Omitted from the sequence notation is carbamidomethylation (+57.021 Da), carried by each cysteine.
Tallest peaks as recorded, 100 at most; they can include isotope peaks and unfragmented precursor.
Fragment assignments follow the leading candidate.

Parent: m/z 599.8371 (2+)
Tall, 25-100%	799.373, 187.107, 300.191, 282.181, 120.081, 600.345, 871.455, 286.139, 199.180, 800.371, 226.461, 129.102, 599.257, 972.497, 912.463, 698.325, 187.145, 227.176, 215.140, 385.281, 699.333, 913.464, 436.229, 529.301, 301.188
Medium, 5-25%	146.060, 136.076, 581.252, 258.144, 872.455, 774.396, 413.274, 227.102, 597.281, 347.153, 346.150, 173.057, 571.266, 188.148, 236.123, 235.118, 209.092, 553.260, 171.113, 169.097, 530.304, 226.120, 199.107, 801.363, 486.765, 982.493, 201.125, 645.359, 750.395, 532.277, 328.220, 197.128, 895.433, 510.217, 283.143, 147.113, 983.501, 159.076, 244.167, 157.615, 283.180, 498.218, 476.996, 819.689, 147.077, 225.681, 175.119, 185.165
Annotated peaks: 175.119 is y1 +R, 532.277 is y4 +VEE, 645.359 is y5 +L, 774.396 is y6 +E, 871.455 is y7 +P, 436.229 is y7^2+, 972.497 is y8 +T, 227.176 is b2 +LI, 328.220 is b3 +T, 199.180 is a2, 872.455 is y7 13C
Peptide: LITPELVEER [confident]
Modifications: none | Molecular formula: C53H91N13O18 | Calculated monoisotopic mass: 1197.6605 Da | Precursor mass error: -0.7 ppm | Measured neutral mass: 1197.660 Da

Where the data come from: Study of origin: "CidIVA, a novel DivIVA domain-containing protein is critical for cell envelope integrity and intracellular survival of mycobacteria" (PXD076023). Sample details: organism: Mycobacterium smegmatis; material: cell lysate immunoprecipitate; treatment: anti-FLAG pull-down; time: 12 h growth. Enzymatic digestion was performed using trypsin. The spectra come from orbitrap, and fragmentation was by HCD.